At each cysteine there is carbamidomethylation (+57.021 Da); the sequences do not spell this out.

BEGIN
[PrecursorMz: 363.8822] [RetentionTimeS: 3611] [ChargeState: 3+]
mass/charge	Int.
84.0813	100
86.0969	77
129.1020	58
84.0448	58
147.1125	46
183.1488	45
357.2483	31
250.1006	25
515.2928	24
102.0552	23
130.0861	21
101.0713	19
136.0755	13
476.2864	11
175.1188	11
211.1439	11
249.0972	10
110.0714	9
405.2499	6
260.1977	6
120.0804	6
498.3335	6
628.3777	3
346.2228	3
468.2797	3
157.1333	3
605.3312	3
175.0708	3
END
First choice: KYLAEQPLK, 99%
Modifications: none
Formula: C51H84N12O14
Theoretical neutral mass: 1088.6230 Da
Mass error: +1.6 ppm
Explained intensity: 75%
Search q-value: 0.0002
From protein: Adenosylhomocysteinase (ahcY, A5WA09)
Protein positions: 44-52
Species: Pseudomonas putida
Precursor neutral mass: 1088.625 Da
Peaks accounted for: Imm-E-18 at 84.04, Imm-K-17 at 84.08, Imm-L/I at 86.10, Imm-Q at 101.07, Imm-E at 102.06, y1-18 at 129.10, y1-17 at 130.09, Imm-Y at 136.08, y1 at 147.11, y2 at 260.20, y3 at 357.25, b3 at 405.25, y4-17 at 468.28, b4 at 476.29, b5 at 605.33

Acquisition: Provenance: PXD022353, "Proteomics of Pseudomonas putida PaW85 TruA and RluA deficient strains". The biological material was derived from Pseudomonas putida KT2440. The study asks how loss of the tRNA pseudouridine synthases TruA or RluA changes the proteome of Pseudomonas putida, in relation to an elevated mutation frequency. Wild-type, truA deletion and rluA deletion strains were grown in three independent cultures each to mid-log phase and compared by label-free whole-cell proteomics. Sample details: strain: PaW85 (KT2440 isogenic); material: whole cells; genotype: wild type; medium: M9 glucose + casamino acids; time: mid-log phase. Digested with trypsin. Spectra were acquired on LTQ Orbitrap XL.